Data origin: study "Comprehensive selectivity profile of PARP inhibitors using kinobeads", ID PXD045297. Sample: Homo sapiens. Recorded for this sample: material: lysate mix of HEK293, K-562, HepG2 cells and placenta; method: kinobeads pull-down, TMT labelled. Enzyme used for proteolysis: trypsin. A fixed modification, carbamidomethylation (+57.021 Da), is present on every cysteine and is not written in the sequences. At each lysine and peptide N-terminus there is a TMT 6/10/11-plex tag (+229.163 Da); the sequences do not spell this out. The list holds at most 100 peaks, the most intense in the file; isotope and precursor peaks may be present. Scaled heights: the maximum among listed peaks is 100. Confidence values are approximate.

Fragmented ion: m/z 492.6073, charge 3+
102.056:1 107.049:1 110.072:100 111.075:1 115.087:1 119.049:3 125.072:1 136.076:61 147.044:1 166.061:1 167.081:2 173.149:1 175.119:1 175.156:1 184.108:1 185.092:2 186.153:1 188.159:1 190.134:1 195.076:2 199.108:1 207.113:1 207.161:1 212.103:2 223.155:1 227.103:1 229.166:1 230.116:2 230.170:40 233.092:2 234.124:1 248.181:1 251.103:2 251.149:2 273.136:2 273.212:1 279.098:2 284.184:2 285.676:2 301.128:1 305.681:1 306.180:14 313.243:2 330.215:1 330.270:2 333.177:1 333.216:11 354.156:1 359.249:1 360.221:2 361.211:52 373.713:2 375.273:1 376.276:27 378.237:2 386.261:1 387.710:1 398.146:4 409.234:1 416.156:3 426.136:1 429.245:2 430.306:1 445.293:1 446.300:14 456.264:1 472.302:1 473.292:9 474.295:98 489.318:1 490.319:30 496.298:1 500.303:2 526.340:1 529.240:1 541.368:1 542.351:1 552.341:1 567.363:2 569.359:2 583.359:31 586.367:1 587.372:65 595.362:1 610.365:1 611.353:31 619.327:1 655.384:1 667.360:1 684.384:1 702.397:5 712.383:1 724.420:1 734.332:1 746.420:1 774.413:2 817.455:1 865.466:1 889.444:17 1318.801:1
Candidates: {"MLHYDPNK": 0.99}
Modified residues: only the fixed ones
Monoisotopic mass: 1474.8008 Da
Matched intensity: 91%
Protein match: Cyclin-dependent kinase 2 (CDK2, P24941)
Protein positions: 266-273
Precursor neutral mass: 1474.800 Da
Termini: one end was not made by the enzyme
Residues the ladder does not order: none
Identified fragments:
y1+: 376.276
y2+: 490.319
y3+: 587.372
y4+: 702.397
y5+: 865.466
b1+: 361.211
b2+: 474.295
b3+: 611.353
b3++: 306.180
b4+: 774.413
b4++: 387.710
b5+: 889.444
y1-NH3+: 359.249
y2-NH3+: 473.292
y3-H2O+: 569.359
y3-NH3++: 285.676
y4-H2O+: 684.384
a1+: 333.216
a2+: 446.300
a3+: 583.359
a4+: 746.420
internal-PN-CO: 184.108
internal-PN: 212.103
internal-LH-CO: 223.155
internal-YD-CO: 251.103
internal-LH: 251.149
internal-HY-CO: 273.136
internal-YD: 279.098
internal-HY: 301.128
internal-HYD: 416.156
internal-LHYD: 529.240
imm(H): 110.072
imm(Y): 136.076
tag ion: 230.170
imm(H) iso1: 111.075